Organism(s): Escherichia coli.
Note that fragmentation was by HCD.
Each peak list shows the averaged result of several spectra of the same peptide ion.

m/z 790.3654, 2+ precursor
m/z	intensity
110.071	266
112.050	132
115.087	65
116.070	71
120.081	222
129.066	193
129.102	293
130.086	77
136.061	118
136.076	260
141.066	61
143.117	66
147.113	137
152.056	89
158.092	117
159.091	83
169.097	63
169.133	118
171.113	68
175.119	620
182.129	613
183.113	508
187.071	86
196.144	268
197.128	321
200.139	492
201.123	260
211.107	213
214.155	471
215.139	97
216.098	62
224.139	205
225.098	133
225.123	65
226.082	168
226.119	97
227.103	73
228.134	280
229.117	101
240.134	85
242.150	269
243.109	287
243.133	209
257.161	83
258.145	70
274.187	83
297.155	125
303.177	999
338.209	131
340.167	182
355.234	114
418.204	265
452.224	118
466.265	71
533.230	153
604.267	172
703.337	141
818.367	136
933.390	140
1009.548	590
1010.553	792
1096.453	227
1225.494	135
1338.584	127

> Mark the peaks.
136.076 Imm-Y | 158.092 y1-NH3+ | 175.119 y1+ | 214.155 a2+ | 224.139 b2-H2O+ | 225.123 b2-NH3+ | 242.150 b2+ | 303.177 y2+ | 338.209 b3-NH3+ | 355.234 b3+ | 418.204 y3+ | 466.265 b4-H2O+ | 533.230 y4+ | 604.267 y5+ | 703.337 y6+ | 818.367 y7+ | 933.390 y8+ | 1096.453 y9+ | 1225.494 y10+ | 1338.584 y11+

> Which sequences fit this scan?
QLLEYDDVAN[Deamidated]DQR
Assignment confidence: confident
Next best: none

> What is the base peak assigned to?
The signal at m/z 303.177 corresponds to y2+, namely the last 2 residues (QR), charge 1+.